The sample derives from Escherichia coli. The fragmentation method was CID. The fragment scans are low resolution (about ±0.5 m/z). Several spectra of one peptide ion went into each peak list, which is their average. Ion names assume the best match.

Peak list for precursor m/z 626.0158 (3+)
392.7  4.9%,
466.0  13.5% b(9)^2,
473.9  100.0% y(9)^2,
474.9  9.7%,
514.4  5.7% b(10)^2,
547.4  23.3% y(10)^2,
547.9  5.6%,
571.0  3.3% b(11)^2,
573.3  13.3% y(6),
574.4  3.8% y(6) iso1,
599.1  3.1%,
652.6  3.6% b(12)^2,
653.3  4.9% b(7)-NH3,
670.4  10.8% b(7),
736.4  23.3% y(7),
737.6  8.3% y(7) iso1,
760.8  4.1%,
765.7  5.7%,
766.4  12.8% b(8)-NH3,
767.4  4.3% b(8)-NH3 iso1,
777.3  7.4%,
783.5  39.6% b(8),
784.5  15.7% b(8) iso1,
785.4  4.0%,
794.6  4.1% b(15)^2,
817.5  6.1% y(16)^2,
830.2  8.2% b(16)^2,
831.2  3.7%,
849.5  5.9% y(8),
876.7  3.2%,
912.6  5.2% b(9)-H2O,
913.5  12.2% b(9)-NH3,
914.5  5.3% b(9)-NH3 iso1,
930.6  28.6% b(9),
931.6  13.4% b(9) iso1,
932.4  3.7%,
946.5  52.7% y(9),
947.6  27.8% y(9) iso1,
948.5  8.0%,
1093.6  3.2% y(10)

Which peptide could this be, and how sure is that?
NQLTAAALFPLYVNAAAK
How sure: 99%
Alternative assignments: none

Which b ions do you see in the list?
b7, b8, b9, b10, b11, b12, b15 and b16.

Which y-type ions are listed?
y6, y7, y8, y9, y10 and y16.

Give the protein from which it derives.
Periplasmic trehalase (treA, P13482), residues 399 to 416.

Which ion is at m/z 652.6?
Peak m/z 652.6 -> b(12)^2: the first 12 residues (NQLTAAALFPLY), charge 2+.